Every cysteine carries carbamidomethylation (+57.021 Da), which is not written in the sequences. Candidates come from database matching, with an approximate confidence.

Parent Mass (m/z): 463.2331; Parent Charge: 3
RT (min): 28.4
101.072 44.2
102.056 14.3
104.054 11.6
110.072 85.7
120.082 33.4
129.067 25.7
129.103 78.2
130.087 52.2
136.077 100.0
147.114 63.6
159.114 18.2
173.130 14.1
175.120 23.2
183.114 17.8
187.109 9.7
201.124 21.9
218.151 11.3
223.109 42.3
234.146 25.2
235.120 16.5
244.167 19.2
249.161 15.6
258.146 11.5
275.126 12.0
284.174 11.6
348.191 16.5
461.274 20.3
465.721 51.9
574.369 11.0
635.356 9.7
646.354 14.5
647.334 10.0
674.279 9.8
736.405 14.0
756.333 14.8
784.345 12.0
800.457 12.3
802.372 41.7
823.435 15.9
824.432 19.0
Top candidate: SYHHGTMLLNSK, strong
Modifications: none | Formula: C60H94N18O18S | Intensity explained: 47% | Species: Candida albicans | Neutral mass: 1386.677 Da | Residues the ladder does not order: S1-L8
Peak assignments:
104.05: immonium M
110.07: immonium H
129.10: y1-H2O+
130.09: y1-NH3+
136.08: immonium Y
147.11: y1+
223.11: a2+
234.15: y2+
348.19: y3+
461.27: y4+

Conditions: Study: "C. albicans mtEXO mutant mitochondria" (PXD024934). Source organism: Candida albicans. Sample conditions: material: isolated mitochondria; extract: FASP trypsin digest. Cleavage enzyme: trypsin. MS instrument: LTQ Orbitrap Elite | fragmentation: HCD.